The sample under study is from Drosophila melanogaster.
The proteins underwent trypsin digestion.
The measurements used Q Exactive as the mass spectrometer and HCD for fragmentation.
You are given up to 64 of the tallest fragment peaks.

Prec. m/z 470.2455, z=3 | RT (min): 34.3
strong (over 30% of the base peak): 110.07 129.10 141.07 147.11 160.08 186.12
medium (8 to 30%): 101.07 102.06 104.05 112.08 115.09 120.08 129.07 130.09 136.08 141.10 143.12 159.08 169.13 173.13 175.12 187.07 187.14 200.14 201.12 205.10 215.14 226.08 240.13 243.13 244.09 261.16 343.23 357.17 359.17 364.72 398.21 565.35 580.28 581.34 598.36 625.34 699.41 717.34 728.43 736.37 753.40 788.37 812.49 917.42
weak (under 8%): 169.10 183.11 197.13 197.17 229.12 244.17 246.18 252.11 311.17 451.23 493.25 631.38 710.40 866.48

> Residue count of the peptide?
Its length is 12 residues.

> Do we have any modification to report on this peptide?
The answer is no.

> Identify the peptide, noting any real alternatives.
ADLENIQNIHNK [near certain]

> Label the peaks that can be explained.
- immonium Q, 101.07
- immonium E, 102.06
- immonium H, 110.07
- y1-18, 129.10
- y1-17, 130.09
- y1, 147.11
- a2, 159.08
- b2, 187.07
- y2, 261.16
- internal LEN, 357.17
- y3, 398.21
- internal QNIH, 493.25
- y5, 625.34
- y6-17, 736.37
- y6, 753.40
- y7, 866.48

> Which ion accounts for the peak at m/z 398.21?
That's y3 at m/z 398.21, in other words the last 3 residues (HNK), charge 1+.

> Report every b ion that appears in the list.
b2.

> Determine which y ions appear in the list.
y1, y2, y3, y5, y6 and y7.